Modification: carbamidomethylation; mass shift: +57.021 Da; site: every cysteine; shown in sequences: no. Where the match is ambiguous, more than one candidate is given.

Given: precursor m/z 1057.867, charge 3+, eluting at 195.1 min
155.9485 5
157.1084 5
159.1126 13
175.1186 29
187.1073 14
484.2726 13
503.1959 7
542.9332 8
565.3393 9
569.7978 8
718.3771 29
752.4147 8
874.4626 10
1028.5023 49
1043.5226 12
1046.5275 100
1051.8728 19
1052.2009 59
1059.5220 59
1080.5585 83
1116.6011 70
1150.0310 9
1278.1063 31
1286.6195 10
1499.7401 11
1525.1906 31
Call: SVITTVVTAADAAGRFPSSSDLESVQGSIQR and a sodium ion in place of a proton (+21.982 Da), position not fixed by the fragments
Confidence in the match: tentative, 40%
Other possibilities: none found
Ion assignments:
mz,ion
175.1186,y1
874.4626,y8
1116.6011,y10
1046.5275,y20^2
187.1073,b2
1080.5585,b11
718.3771,b15^2
1028.5023,b21^2
157.1084,y1-H2O
484.2726,b5-H2O
159.1126,a2
1051.8728,parent-H2O^3
1052.2009,parent-NH3^3

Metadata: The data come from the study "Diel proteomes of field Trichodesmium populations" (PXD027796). Conditions of this sample: organism: Trichodesmium; material: colonies of mixed morphology; setting: open ocean surface, subtropical Atlantic; extract: SDS protein extract, tryptic digest. Protease for the digest: trypsin. Which instrument? Q Exactive HF.